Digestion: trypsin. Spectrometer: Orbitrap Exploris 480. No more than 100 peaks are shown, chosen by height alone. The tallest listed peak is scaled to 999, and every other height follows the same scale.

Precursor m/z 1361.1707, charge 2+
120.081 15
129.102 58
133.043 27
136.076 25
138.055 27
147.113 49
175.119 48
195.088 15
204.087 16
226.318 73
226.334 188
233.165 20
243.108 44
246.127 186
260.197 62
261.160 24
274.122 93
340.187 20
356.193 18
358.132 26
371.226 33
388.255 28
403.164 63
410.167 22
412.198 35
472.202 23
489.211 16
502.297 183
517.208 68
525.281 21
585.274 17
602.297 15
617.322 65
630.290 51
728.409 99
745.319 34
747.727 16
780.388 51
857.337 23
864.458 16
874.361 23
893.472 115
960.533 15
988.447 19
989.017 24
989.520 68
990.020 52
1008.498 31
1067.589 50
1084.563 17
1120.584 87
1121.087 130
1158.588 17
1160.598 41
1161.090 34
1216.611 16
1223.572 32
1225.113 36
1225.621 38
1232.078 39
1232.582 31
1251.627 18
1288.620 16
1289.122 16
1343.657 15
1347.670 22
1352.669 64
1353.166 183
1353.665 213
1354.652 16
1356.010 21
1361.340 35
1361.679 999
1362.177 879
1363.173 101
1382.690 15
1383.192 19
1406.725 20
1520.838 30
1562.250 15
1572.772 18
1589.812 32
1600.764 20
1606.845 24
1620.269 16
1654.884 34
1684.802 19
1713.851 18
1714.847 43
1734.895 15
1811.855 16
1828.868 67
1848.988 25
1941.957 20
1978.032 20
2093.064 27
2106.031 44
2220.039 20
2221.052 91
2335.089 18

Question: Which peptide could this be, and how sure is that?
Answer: C[+57.0215]IENLDELQSLRELDLYDNQIK - 0.99

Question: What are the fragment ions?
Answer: y1-18 129.10; a1 133.04; imm(Y) 136.08; y1 147.11; int NQ 243.11; a2 246.13; y2 260.20; b2 274.12; int NQI 356.19; int DNQ 358.13; y3-17 371.23; y3 388.26; b3 403.16; int ENLD 472.20; a4 489.21; y4 502.30; b4 517.21; a5 602.30; y5 617.32; b5 630.29; b6 745.32; y6 780.39; b7-17 857.34; b7 874.36; y7 893.47; y16(2+) 989.02; y8 1008.50; precursor-17(2+) 1352.67; precursor-17(2+) isotope 1353.17; precursor-17(2+) 2nd isotope 1353.67; y11 1406.73; a13 1572.77; y13-17 1589.81; b13 1600.76; y13 1606.85; b14 1713.85; y14 1734.90; b15-17 1811.86; b15 1828.87; b16 1941.96; b18 2220.04

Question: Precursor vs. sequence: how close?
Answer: We calculate m/z 1361.1736, so the error is -2.2 ppm.

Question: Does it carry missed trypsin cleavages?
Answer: 1, namely after R12.

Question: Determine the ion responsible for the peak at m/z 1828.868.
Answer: At m/z 1828.868 the ion is b15, which denotes the first 15 residues (CIENLDELQSLRELD), charge 1+.